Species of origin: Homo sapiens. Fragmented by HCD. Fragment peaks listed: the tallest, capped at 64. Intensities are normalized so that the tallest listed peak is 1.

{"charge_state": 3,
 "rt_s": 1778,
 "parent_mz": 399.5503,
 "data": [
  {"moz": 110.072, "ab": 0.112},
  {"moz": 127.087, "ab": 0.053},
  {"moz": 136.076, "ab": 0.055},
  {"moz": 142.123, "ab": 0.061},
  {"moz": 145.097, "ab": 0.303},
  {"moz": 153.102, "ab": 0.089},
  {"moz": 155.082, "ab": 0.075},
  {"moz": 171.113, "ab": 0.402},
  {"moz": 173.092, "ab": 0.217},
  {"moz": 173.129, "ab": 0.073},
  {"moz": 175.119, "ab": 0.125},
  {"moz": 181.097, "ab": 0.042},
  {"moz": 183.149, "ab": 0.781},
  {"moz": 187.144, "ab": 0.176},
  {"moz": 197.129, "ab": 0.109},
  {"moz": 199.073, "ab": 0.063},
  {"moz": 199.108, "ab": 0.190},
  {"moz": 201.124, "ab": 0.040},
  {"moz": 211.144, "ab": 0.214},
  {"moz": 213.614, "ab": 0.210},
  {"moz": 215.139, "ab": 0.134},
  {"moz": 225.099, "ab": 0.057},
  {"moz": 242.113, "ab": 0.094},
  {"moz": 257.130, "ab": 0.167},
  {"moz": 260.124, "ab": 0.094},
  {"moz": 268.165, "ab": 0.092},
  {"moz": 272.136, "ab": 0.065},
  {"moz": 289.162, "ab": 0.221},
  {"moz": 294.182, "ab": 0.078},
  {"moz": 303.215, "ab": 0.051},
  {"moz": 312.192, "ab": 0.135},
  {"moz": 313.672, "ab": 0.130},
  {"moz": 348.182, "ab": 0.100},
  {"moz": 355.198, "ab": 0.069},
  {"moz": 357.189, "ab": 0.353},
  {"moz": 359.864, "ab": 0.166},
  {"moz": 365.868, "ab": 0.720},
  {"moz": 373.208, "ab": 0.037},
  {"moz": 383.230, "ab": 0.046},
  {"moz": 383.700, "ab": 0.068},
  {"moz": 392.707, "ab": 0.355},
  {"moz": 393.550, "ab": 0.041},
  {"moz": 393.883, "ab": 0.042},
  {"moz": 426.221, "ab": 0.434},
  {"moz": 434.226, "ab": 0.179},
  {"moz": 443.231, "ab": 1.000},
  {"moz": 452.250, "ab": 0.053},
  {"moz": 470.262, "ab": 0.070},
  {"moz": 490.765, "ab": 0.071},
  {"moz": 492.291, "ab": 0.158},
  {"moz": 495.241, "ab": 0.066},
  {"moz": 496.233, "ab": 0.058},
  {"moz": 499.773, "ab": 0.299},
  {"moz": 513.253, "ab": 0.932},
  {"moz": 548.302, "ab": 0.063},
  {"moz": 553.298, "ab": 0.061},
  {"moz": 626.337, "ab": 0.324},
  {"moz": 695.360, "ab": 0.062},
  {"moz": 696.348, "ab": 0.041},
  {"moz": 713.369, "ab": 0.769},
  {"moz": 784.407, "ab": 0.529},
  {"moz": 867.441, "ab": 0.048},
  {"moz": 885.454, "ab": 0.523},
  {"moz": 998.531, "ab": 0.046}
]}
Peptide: TPITASLSHNR (confidence 99%)
Modifications: none
Molecular formula: C50H85N17O17
Calculated mass: 1195.6309 Da
Explained intensity: 92%
Backbone bonds with an ion: 10 of 10
Source protein: tRNA-splicing endonuclease subunit Sen15 (TSEN15, Q8WW01)
Location: 108-118
Peak labels:
m/z 175.119: y1
m/z 289.162: y2
m/z 426.221: y3
m/z 213.614: y3++
m/z 513.253: y4
m/z 257.130: y4++
m/z 626.337: y5
m/z 313.672: y5++
m/z 713.369: y6
m/z 357.189: y6++
m/z 784.407: y7
m/z 392.707: y7++
m/z 885.454: y8
m/z 443.231: y8++
m/z 998.531: y9
m/z 499.773: y9++
m/z 548.302: y10++
m/z 365.868: y10+++
m/z 199.108: b2
m/z 312.192: b3
m/z 272.136: y2-NH3
m/z 495.241: y4-H2O
m/z 695.360: y6-H2O
m/z 696.348: y6-NH3
m/z 348.182: y6-H2O++
m/z 383.700: y7-H2O++
m/z 867.441: y8-H2O
m/z 434.226: y8-H2O++
m/z 490.765: y9-H2O++
m/z 181.097: b2-H2O
m/z 294.182: b3-H2O
m/z 553.298: b6-H2O
m/z 171.113: a2
m/z 393.550: parent-H2O+++
m/z 145.097: internal TA-CO
m/z 155.082: internal TA-H2O
m/z 173.092: internal TA
m/z 173.129: internal SL-CO
m/z 183.149: internal PI-CO
m/z 187.144: internal IT-CO
m/z 197.129: internal IT-H2O
m/z 201.124: internal SL
m/z 211.144: internal PI
m/z 215.139: internal IT
m/z 225.099: internal SH
m/z 242.113: internal TAS-H2O
m/z 260.124: internal TAS
m/z 373.208: internal ITAS
m/z 383.230: internal PITA
m/z 470.262: internal PITAS
m/z 110.072: imm H
m/z 393.883: parent-H2O+++ isotope